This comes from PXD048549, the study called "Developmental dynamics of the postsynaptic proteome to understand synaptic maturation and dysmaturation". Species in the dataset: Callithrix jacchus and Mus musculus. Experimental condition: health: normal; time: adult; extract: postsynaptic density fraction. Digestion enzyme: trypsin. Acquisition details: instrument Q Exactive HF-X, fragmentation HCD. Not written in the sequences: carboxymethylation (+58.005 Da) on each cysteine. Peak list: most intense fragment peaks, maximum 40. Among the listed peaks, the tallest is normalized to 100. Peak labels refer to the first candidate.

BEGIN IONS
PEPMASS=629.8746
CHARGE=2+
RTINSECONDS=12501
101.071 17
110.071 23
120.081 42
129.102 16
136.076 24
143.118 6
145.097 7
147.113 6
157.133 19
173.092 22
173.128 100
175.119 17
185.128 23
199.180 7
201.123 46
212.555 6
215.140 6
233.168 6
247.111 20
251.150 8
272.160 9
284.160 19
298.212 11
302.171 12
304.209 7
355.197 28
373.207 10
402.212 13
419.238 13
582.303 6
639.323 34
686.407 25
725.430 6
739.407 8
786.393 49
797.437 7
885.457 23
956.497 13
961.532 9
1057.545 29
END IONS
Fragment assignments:
- 147.113: y1
- 686.407: y6
- 961.532: y8
- 185.128: b2
- 298.212: b3
- 129.102: y1-H2O
- 797.437: y7-NH3
- 157.133: a2
- 101.071: Q immonium
- 120.081: F immonium
Likeliest peptide: ALLFQPVTELK
Match confidence: good
Alternative assignments: none
Mods: none
Precursor mass error: +1.1 ppm
Bond coverage: 4 of 10
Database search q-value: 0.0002
Species: Callithrix jacchus
Residues the ladder does not order: A1-L2, F4-Q5, P6-L10
Further peaks fit a co-eluting peptide: TVTAVFGYPFR, 2+, precursor 629.34. Ions: y1 175.119, b2 201.123, b3 302.171, b4 373.207, y3 419.238, y4 582.303, y5 639.323, y6 786.393, y7 885.457, y8 956.497, y9 1057.545